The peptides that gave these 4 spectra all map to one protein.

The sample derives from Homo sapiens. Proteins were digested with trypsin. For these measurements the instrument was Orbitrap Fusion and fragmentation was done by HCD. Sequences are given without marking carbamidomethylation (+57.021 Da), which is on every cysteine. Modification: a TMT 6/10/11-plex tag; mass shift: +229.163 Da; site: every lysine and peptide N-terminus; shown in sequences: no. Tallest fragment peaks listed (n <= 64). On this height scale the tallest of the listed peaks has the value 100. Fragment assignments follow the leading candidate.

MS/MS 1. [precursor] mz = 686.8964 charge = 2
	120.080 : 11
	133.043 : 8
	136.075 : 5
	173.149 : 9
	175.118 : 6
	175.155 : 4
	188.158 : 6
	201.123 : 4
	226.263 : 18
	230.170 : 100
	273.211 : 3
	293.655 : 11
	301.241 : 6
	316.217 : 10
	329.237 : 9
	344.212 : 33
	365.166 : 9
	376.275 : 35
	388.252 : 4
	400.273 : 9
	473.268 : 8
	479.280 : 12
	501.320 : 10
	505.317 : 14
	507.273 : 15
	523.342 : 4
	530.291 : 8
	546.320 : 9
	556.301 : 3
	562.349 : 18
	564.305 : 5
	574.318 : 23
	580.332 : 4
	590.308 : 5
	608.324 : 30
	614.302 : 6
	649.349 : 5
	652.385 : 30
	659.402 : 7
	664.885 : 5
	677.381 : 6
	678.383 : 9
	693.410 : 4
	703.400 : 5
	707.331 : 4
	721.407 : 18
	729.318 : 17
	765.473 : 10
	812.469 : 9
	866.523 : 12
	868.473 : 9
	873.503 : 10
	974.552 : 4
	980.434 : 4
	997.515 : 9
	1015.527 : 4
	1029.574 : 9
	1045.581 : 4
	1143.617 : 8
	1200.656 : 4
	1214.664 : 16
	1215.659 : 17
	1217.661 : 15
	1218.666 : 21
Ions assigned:
* 120.080 = imm(F)
* 136.075 = imm(Y)
* 230.170 = cleaved tag
* 316.217 = a1
* 344.212 = b1
* 376.275 = y1
* 479.280 = a2
* 505.317 = y2
* 507.273 = b2
* 580.332 = a3
* 590.308 = b3-H2O
* 608.324 = b3
* 652.385 = y3
* 678.383 = p-NH3++
* 693.410 = a4
* 703.400 = b4-H2O
* 721.407 = b4
* 765.473 = y4
* 866.523 = y5
* 868.473 = b5
* 997.515 = b6
* 1029.574 = y6
Likeliest peptide: NYTIFEK [very high, 99%]

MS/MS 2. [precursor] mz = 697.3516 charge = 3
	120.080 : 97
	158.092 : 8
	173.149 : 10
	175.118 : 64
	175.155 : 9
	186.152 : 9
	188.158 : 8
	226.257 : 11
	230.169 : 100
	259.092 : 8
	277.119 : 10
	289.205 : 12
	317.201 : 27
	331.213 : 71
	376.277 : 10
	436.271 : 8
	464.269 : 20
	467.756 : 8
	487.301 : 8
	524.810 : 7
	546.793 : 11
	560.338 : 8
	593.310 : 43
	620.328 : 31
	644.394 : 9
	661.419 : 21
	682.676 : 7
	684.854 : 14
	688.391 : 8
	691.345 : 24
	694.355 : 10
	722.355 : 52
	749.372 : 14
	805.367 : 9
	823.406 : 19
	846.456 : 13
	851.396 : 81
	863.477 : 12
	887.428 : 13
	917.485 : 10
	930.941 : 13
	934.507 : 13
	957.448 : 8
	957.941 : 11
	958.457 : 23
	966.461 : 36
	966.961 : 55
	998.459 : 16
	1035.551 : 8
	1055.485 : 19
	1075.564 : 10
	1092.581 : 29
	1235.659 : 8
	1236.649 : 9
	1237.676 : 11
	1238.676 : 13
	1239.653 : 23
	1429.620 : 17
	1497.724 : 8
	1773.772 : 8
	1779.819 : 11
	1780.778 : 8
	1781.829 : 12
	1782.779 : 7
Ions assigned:
* 120.080 = imm(F)
* 158.092 = y1-NH3
* 175.118 = y1
* 230.169 = cleaved tag
* 259.092 = int EE
* 277.119 = int FE
* 289.205 = a1
* 317.201 = b1
* 331.213 = y3++
* 436.271 = a2
* 464.269 = b2
* 467.756 = y6++
* 546.793 = y8++
* 593.310 = b3
* 620.328 = y9++
* 644.394 = y3-NH3
* 661.419 = y3
* 684.854 = y10++
* 691.345 = p-H2O+++
* 694.355 = a4
* 722.355 = b4
* 749.372 = y11++
* 805.367 = y12-NH3++
* 823.406 = a5
* 846.456 = y5-NH3
* 851.396 = b5
* 863.477 = y5
* 887.428 = y13++
* 917.485 = y6-NH3
* 934.507 = y6
* 958.457 = b13++
* 998.459 = b6
* 1035.551 = y7
* 1055.485 = b7
* 1075.564 = y8-NH3
* 1092.581 = y8
* 1239.653 = y9
* 1429.620 = b11
* 1497.724 = y11
Likeliest peptide: SFEEEFGTASDKER [very high, 99%]

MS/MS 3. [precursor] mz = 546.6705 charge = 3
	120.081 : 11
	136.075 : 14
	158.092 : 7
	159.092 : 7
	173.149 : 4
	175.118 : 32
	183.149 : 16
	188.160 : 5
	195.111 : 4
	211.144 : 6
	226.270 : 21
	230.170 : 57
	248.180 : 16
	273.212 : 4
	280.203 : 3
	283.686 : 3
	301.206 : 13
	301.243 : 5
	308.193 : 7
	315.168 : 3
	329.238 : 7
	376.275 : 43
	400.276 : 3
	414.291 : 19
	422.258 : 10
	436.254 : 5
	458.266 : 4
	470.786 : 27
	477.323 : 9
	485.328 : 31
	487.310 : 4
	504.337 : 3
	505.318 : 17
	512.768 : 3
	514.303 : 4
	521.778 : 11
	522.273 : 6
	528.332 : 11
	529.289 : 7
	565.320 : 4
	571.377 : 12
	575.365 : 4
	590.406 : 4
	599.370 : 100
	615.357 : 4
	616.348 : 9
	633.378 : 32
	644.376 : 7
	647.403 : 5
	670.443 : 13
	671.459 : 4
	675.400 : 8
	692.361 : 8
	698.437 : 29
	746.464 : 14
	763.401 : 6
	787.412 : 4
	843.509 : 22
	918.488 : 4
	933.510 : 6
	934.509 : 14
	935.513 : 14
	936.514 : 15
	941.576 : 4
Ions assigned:
* 183.149 = int PI-CO
* 195.111 = int PP
* 211.144 = int PI
* 230.170 = cleaved tag
* 273.212 = a1
* 301.206 = b1
* 376.275 = y1
* 414.291 = b2
* 422.258 = y5++
* 436.254 = int PPIQ
* 470.786 = y6++
* 485.328 = b3
* 487.310 = y2-H2O
* 505.318 = y2
* 571.377 = a4
* 599.370 = b4
* 616.348 = y3-NH3
* 633.378 = y3
* 670.443 = a5
* 698.437 = b5
* 746.464 = y4
* 843.509 = y5
Likeliest peptide: AIANVPPIQEK [very high, 99%]

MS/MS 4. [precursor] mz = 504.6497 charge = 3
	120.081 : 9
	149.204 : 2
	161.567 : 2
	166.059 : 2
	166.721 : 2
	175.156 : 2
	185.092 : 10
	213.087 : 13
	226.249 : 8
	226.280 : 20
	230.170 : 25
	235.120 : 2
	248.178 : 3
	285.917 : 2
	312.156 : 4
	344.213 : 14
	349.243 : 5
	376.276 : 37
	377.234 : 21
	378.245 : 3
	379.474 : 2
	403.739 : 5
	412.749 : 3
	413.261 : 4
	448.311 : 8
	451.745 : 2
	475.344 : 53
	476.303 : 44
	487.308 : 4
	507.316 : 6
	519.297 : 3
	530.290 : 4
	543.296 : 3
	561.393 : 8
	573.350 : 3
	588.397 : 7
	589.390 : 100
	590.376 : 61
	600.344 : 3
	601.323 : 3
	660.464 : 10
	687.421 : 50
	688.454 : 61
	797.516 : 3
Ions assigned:
* 120.081 = imm(F)
* 185.092 = int PD-CO
* 213.087 = int PD
* 230.170 = cleaved tag
* 235.120 = int HP
* 312.156 = int PDV
* 344.213 = y4++
* 349.243 = a1
* 376.276 = y1
* 377.234 = b1
* 403.739 = y5-H2O++
* 412.749 = y5++
* 413.261 = b5++
* 448.311 = a2
* 475.344 = y2
* 476.303 = b2
* 519.297 = b7++
* 561.393 = a3
* 573.350 = y3-NH3
* 589.390 = b3
* 590.376 = y3
* 660.464 = a4
* 687.421 = y4
* 688.454 = b4
Likeliest peptide: FVLVHPDVK [very high, 99%]

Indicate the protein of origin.
Crooked neck-like protein 1 (CRNKL1, Q9BZJ0).

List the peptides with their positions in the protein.
FVLVHPDVK (369-377), NYTIFEK (454-460), AIANVPPIQEK (517-527), SFEEEFGTASDKER (760-773).

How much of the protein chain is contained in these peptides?
covered=41; length=848 residues; coverage=5%